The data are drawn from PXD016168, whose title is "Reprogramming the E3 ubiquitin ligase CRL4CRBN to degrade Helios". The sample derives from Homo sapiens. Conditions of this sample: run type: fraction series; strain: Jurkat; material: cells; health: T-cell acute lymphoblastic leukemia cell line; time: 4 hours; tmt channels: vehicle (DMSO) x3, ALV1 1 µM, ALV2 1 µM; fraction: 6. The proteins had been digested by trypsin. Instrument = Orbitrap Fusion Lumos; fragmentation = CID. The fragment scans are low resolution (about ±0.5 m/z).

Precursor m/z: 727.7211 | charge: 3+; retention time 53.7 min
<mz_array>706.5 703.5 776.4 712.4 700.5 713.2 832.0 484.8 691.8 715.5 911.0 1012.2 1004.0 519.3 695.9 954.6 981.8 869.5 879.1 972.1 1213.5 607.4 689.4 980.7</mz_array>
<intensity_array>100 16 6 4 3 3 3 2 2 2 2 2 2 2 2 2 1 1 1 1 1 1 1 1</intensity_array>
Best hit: (+229.16)-MGTPVPRPPQDM(+15.99)GQIGVR [very likely]
Modifications: a TMT 6/10/11-plex tag on the N-terminus and oxidation on M12 | Molecular formula: C90[13C]4H158N27[15N]O27S2 | Calculated monoisotopic mass: 2180.1397 Da | Cleavages seen: 3 of 17 | Protein match: Splicing factor 3B subunit 2 (SF3B2, Q13435) | Location: 199-216 | Species: Homo sapiens | Residues the ladder does not order: M1-T3, P4-R7, P8-D11, M12-R18
Assigned peaks: 484.8: b7^2+, 703.5: b11^2+, 776.4: y7, 832.0: y15^2+